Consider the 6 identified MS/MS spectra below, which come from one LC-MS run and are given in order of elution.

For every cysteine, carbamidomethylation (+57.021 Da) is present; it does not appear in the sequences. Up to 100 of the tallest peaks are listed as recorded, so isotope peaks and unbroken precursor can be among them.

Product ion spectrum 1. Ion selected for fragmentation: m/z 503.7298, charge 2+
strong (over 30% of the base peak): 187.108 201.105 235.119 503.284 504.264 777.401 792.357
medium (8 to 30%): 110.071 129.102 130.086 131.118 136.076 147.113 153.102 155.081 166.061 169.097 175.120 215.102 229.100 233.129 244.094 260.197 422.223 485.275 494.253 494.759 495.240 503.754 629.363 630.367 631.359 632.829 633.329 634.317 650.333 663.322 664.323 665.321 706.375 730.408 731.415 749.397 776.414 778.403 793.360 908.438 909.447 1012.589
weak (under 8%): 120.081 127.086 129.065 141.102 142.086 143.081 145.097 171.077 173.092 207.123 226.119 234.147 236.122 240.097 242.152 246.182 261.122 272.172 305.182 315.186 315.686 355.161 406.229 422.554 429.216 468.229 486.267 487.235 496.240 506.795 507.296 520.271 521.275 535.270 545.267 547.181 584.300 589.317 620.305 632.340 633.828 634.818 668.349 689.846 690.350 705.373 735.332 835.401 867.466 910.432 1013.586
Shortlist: {"DVGDDCVVK": "98%"}
Annotation: 187.108 is a2 | 792.357 is y7 | 129.102 is y1-H2O | 147.113 is y1 | 793.360 is y7 isotope | 215.102 is b2 | 130.086 is y1-NH3 | 620.305 is y5 | 246.182 is y2 | 735.332 is y6

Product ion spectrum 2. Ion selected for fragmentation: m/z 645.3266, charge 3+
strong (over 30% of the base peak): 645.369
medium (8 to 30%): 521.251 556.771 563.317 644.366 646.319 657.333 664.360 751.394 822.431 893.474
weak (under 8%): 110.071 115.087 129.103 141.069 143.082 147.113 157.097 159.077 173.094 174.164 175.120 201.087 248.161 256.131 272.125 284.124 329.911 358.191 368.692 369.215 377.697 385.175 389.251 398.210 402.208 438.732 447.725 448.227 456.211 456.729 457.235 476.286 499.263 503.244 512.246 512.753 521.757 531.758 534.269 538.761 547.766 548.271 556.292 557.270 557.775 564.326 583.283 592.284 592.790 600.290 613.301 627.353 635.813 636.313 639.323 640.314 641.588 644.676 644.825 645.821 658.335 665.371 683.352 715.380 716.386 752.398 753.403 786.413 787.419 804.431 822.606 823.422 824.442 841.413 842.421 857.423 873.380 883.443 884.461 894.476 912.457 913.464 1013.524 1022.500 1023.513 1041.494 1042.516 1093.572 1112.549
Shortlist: {"GTSRPGTPSAEAASTSSTLR": "99%"}
Annotation: 751.394 is y7 | 822.431 is y8 | 556.771 is b12^2 | 521.251 is b11^2 | 893.474 is y9 | 664.360 is y6 | 657.333 is b7 | 563.317 is y5 | 752.398 is y7 isotope | 912.457 is b10 | 1041.494 is b11 | 823.422 is b9-H2O | 547.766 is b12-H2O^2 | 456.729 is b10^2 | 512.246 is b11-H2O^2 | 894.476 is y9 isotope | 557.270 is b12^2 isotope | 841.413 is b9 | 447.725 is b10-H2O^2 | 592.284 is b13^2 | 476.286 is y4 | 639.323 is y13^2 | 658.335 is b7 isotope | 913.464 is b10 isotope | 521.757 is b11^2 isotope | 175.120 is y1 | 385.175 is int. PSAE | 1112.549 is b12 | 884.461 is a10 | 583.283 is b13-H2O^2 | 564.326 is y5 isotope | 499.263 is b5 | 201.087 is int. AE | 557.775 is b12^2 2nd isotope | 804.431 is y8-H2O | 143.082 is int. AA | 377.697 is b8^2 | 402.208 is b4 | 1022.500 is y10 | 1093.572 is y11 | 456.211 is int. PSAEA | 842.421 is b9 isotope | 448.227 is b10-H2O^2 isotope | 640.314 is b7-NH3 | 753.403 is y7 2nd isotope | 635.813 is b14^2 | 256.131 is int. PGT | 592.790 is b13^2 isotope | 159.077 is b2 | 272.125 is int. AEA | 389.251 is y3 | 115.087 is int. AA-CO | 438.732 is y9-NH3^2 | 636.313 is b14^2 isotope | 503.244 is y10-NH3^2 | 173.094 is int. AE-CO | 457.235 is b10^2 isotope | 556.292 is b6 | 538.761 is y11-NH3^2 | 368.692 is b8-H2O^2 | 548.271 is b12-H2O^2 isotope

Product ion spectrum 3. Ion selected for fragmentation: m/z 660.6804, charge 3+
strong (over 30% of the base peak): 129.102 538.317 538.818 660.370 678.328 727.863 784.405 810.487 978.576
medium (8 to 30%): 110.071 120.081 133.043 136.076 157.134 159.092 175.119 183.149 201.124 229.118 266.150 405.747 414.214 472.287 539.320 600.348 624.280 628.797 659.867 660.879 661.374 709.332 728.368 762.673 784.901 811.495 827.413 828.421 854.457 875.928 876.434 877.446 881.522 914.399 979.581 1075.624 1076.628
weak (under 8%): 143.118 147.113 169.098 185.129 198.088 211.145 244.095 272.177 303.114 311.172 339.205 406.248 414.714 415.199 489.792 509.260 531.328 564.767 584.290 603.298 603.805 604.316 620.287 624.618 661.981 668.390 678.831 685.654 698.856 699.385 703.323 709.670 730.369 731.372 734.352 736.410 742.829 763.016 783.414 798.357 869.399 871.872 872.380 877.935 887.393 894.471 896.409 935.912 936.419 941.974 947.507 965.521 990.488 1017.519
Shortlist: {"ALQDMSSTAPPAPLQPSIR": "99%"}
Annotation: 538.317 is y10^2 | 538.818 is y10^2 isotope | 810.487 is y7 | 978.576 is y9 | 1075.624 is y10 | 405.747 is y7^2 | 979.581 is y9 isotope | 472.287 is y4 | 811.495 is y7 isotope | 175.119 is y1 | 266.150 is int. APP | 600.348 is y5 | 539.320 is y10^2 2nd isotope | 881.522 is y8 | 1076.628 is y10 isotope | 157.134 is a2 | 887.393 is b9-H2O | 185.129 is b2 | 489.792 is y9^2 | 339.205 is int. PLQ | 406.248 is y7^2 isotope
Apparently also in the isolation window: EGGLCAALKEECCFYADHTGVVR (4+), giving 244.095 is b3 | 531.328 is y5 | 668.390 is y6 | 783.414 is y7 | 1017.519 is y9

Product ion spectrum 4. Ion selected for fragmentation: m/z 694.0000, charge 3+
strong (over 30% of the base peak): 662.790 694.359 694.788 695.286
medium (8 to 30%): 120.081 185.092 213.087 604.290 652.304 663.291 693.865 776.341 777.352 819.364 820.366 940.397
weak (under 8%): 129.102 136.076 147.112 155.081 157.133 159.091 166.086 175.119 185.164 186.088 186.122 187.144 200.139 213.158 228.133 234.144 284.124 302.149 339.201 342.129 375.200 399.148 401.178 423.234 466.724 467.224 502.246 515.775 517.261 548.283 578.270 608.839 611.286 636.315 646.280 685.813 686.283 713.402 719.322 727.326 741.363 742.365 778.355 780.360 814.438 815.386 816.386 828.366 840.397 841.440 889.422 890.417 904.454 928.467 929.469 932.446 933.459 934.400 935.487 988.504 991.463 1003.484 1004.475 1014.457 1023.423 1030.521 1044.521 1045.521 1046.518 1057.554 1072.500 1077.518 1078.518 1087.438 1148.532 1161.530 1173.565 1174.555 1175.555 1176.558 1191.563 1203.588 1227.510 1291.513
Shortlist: {"DRPSFSEIASTLGDSPADSK": "99%"}
Annotation: 776.341 is y8 | 819.364 is b7 | 120.081 is imm F | 604.290 is y6 | 777.352 is y8 isotope | 820.366 is b7 isotope | 889.422 is y9 | 932.446 is b8 | 1003.484 is b9 | 517.261 is y5 | 1174.555 is b11-NH3 | 1173.565 is b11-H2O | 719.322 is y7 | 502.246 is b9^2 | 147.112 is y1 | 466.724 is b8^2 | 1077.518 is y11 | 302.149 is b5^2 | 1072.500 is b10-H2O | 166.086 is y3-H2O^2 | 1191.563 is b11 | 129.102 is y1-H2O | 1175.555 is b11-NH3 isotope | 467.224 is b8^2 isotope | 1078.518 is y11 isotope | 401.178 is b7-H2O^2 | 1176.558 is b11-NH3 2nd isotope | 284.124 is int. PAD | 234.144 is y2 | 1148.532 is y12 | 778.355 is y8 2nd isotope | 904.454 is a8

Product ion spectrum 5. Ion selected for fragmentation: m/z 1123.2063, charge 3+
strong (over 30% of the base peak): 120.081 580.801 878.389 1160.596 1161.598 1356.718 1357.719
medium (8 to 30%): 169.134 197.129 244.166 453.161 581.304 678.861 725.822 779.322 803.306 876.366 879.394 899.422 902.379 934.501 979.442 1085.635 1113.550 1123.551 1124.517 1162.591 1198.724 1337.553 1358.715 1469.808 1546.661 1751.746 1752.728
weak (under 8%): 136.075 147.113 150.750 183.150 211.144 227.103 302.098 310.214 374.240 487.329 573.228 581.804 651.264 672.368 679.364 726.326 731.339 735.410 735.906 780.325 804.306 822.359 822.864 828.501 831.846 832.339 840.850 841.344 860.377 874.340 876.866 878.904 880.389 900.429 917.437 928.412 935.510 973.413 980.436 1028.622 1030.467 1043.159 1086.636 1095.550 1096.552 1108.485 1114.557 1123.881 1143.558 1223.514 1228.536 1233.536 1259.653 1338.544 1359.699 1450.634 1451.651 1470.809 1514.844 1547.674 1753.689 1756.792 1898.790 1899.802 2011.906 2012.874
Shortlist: {"YSSDPTGAVTEDNIDDAFLPVPEYVNQSVPK": "99%"}
Annotation: 1356.718 is y12 | 1160.596 is y10 | 1357.719 is y12 isotope | 580.801 is y10^2 | 1161.598 is y10 isotope | 120.081 is imm F | 878.389 is b9 | 581.304 is y10^2 isotope | 244.166 is y2 | 779.322 is b8 | 1358.715 is y12 2nd isotope | 169.134 is int. PV-CO | 879.394 is b9 isotope | 197.129 is int. PV | 1162.591 is y10 2nd isotope | 1751.746 is b17 | 1337.553 is b13 | 934.501 is y8 | 979.442 is b10 | 678.861 is y12^2 | 453.161 is b4 | 1469.808 is y13 | 780.325 is b8 isotope | 735.410 is y13^2 | 1108.485 is b11 | 211.144 is int. LP | 310.214 is int. LPV | 672.368 is y6 | 1470.809 is y13 isotope | 679.364 is y12^2 isotope | 651.264 is b6 | 227.103 is int. PE | 735.906 is y13^2 isotope | 581.804 is y10^2 2nd isotope | 860.377 is b9-H2O | 1450.634 is b14 | 1259.653 is y11 | 731.339 is int. PEYVNQ | 147.113 is y1 | 1223.514 is b12 | 302.098 is int. DDA | 183.150 is int. LP-CO | 880.389 is b9 2nd isotope | 935.510 is y8 isotope | 1898.790 is b18 | 1899.802 is b18 isotope | 136.075 is imm Y | 1143.558 is y10-NH3 | 2011.906 is b19

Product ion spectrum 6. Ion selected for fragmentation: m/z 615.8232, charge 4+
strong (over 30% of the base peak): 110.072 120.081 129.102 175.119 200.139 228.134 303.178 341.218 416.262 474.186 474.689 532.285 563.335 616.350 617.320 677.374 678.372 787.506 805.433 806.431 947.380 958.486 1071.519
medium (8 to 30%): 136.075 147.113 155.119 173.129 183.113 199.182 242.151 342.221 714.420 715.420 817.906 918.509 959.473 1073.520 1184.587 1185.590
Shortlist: {"NLILKPGGSLDGMDMLQNFLQR": "90%"}
Annotation: 805.433 is y6 | 200.139 is a2 | 677.374 is y5 | 120.081 is imm F | 228.134 is b2 | 341.218 is b3 | 416.262 is y3 | 806.431 is y6 isotope | 678.372 is y5 isotope | 303.178 is y2 | 175.119 is y1 | 563.335 is y4 | 242.151 is int. LQ | 918.509 is y7

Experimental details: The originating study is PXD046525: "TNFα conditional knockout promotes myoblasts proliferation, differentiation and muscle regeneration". Source organism: Mus musculus. Experimental condition: material: primary myoblasts; genotype: floxed control (Tnf flox); time: 2 days differentiation; extract: cytoplasmic protein fraction. Protease for the digest: trypsin. The measurements used Orbitrap Exploris 480 as the mass spectrometer and HCD for fragmentation.